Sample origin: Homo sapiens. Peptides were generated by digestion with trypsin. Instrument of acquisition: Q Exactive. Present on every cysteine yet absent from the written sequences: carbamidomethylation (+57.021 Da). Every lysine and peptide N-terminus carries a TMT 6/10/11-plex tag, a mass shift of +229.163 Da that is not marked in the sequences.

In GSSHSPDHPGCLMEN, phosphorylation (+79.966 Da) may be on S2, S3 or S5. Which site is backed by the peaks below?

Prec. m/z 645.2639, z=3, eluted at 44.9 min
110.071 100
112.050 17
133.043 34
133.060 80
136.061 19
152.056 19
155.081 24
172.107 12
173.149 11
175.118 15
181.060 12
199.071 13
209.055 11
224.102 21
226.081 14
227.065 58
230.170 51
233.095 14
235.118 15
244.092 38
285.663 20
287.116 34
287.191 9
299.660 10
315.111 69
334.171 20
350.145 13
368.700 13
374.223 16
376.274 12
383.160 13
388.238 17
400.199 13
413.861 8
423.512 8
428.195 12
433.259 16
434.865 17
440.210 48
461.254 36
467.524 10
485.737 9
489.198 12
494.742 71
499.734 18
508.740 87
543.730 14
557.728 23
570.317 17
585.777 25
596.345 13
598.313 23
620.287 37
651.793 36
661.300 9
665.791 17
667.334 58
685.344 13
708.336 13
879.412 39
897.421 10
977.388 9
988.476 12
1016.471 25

On the basis of b4^2+ at 299.660, b3 at 461.254 and b4 at 598.313, the site that fits is S5, not S3. On the basis of b2 at 374.223, b3 at 461.254 and b4 at 598.313, the site that fits is S5, not S2. GSSHS(+79.97)PDHPGCLMEN, with S5 as the site.

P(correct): 0.99
Fragment assignments: 110.071 imm. H, 133.043 imm. C(cam), 133.060 y1, 155.081 int(PG), 230.170 cleaved tag, 235.118 int(HP), 244.092 y2-H2O, 287.191 b1, 299.660 b4^2+, 315.111 int(PGC), 334.171 b5-H3PO4^2+, 350.145 int(PDH), 374.223 b2, 383.160 b5^2+, 428.195 int(PGCL), 433.259 a3, 440.210 b7-H3PO4^2+, 461.254 b3, 489.198 b7^2+, 508.740 b8-H3PO4^2+, 557.728 b8^2+, 570.317 a4, 585.777 b10-H3PO4^2+, 598.313 b4, 665.791 b11-H3PO4^2+, 667.334 b5-H3PO4, 879.412 b7-H3PO4, 977.388 b7, 1016.471 b8-H3PO4